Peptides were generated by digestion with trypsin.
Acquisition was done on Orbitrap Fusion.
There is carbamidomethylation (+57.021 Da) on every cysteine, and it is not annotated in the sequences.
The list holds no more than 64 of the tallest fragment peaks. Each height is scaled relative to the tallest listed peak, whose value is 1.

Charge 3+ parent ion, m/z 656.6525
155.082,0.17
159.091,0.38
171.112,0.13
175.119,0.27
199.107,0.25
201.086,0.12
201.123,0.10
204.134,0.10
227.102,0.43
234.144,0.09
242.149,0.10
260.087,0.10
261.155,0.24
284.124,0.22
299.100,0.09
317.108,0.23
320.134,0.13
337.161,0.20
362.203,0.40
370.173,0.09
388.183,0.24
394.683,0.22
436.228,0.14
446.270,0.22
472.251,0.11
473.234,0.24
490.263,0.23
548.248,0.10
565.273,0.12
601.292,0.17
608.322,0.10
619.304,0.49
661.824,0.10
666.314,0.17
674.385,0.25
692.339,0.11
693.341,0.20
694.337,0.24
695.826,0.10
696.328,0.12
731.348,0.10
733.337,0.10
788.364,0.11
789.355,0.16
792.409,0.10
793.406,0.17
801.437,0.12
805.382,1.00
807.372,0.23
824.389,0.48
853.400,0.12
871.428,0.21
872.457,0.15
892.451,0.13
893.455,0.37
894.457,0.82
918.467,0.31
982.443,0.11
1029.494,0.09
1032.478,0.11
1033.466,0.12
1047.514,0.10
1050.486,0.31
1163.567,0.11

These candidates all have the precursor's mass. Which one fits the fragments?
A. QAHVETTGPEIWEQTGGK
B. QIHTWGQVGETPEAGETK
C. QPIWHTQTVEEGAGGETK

It is A, QAHVETTGPEIWEQTGGK. Count of matched b and y ions: 16 for A, 3 for B and 1 for C.

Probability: 0.99
Fragment ions:
| m/z | ion |
|---|---|
| 155.082 | internal-GP |
| 159.091 | imm W |
| 199.107 | internal-PE-CO |
| 204.134 | y2 |
| 227.102 | internal-PE |
| 261.155 | y3 |
| 284.124 | internal-GPE |
| 320.134 | b3-NH3 |
| 337.161 | b3 |
| 362.203 | y4 |
| 394.683 | y7-NH3^2 |
| 436.228 | b4 |
| 472.251 | y5-H2O |
| 473.234 | y5-NH3 |
| 490.263 | y5 |
| 548.248 | b5-NH3 |
| 565.273 | b5 |
| 601.292 | y11^2 |
| 619.304 | y6 |
| 666.314 | b6 |
| 693.341 | y13-H2O^2 |
| 788.364 | y7-NH3 |
| 805.382 | y7 |
| 824.389 | b8 |
| 918.467 | y8 |
| 1029.494 | y9-H2O |
| 1032.478 | b10-H2O |
| 1033.466 | b10-NH3 |
| 1047.514 | y9 |
| 1050.486 | b10 |
| 1163.567 | b11 |